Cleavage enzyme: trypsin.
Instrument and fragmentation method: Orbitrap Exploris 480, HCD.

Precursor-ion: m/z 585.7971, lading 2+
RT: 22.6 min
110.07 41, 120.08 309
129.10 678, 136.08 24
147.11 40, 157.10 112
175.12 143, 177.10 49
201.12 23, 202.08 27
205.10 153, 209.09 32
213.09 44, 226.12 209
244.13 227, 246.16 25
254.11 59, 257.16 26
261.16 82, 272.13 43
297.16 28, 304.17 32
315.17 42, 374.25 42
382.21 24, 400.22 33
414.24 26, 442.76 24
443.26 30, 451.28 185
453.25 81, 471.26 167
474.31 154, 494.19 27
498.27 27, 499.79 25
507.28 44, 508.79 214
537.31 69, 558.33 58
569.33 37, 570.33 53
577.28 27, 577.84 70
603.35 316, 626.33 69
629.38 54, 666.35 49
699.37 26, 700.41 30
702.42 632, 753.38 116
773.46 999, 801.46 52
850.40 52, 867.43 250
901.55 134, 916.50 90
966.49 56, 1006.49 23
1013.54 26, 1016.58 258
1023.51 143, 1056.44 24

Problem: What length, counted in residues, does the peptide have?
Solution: The peptide is 10 residues long.

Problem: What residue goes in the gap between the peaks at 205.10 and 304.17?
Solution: Here the gap is 99.07, a match for valine (V) with its residue mass of 99.07.

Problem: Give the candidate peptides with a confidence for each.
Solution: FGVNSEYLNK
How sure: 0.99

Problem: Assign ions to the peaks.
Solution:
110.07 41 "unknown", 120.08 309 "Imm-F"
129.10 678 "y1-H2O", 136.08 24 "Imm-Y"
147.11 40 "y1", 157.10 112 "unknown"
175.12 143 "unknown", 177.10 49 "a2"
201.12 23 "unknown", 202.08 27 "unknown"
205.10 153 "b2", 209.09 32 "unknown"
213.09 44 "unknown", 226.12 209 "unknown"
244.13 227 "y2-NH3", 246.16 25 "unknown"
254.11 59 "unknown", 257.16 26 "unknown"
261.16 82 "y2", 272.13 43 "unknown"
297.16 28 "unknown", 304.17 32 "b3"
315.17 42 "unknown", 374.25 42 "unknown"
382.21 24 "unknown", 400.22 33 "unknown"
414.24 26 "unknown", 442.76 24 "unknown"
443.26 30 "unknown", 451.28 185 "unknown"
453.25 81 "unknown", 471.26 167 "unknown"
474.31 154 "unknown", 494.19 27 "internal NSEY"
498.27 27 "unknown", 499.79 25 "unknown"
507.28 44 "unknown", 508.79 214 "unknown"
537.31 69 "y4", 558.33 58 "unknown"
569.33 37 "unknown", 570.33 53 "unknown"
577.28 27 "precursor-NH3^2", 577.84 70 "unknown"
603.35 316 "unknown", 626.33 69 "unknown"
629.38 54 "unknown", 666.35 49 "y5"
699.37 26 "unknown", 700.41 30 "unknown"
702.42 632 "unknown", 753.38 116 "y6"
773.46 999 "unknown", 801.46 52 "unknown"
850.40 52 "y7-NH3", 867.43 250 "y7"
901.55 134 "unknown", 916.50 90 "unknown"
966.49 56 "y8", 1006.49 23 "y9-NH3"
1013.54 26 "unknown", 1016.58 258 "unknown"
1023.51 143 "y9", 1056.44 24 "unknown"
Further peaks fit a co-eluting peptide: GVPDTAAALAGAR, charge 2, m/z 585.32; its peaks: b2 157.10, y1 175.12, y2 246.16, y7 629.38, y8 700.41, y9 801.46, y11 1013.54